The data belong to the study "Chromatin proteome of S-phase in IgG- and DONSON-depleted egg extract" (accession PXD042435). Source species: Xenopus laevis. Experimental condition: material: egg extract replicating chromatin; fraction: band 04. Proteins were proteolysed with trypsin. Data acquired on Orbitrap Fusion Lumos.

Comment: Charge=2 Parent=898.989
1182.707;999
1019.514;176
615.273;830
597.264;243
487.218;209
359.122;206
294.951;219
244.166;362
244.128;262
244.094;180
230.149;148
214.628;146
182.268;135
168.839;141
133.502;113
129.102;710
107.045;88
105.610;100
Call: NEDKQPSILDALTKPK (high, 90%)
Monoisotopic mass: 1795.9680 Da | Intensity explained: 79% | Bonds covered: 5 of 15 | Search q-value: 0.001 | Source protein: DNA topoisomerase 2 (top2a.L, Q6INT0) | Residues: 1461-1476 | Species: Xenopus laevis
Fragment annotation: y1-H2O 129.102; internal TK 230.149; b2 244.094; internal DK 244.128; y2 244.166; b3 359.122; b4 487.218; b5-H2O 597.264; b5 615.273; y11 1182.707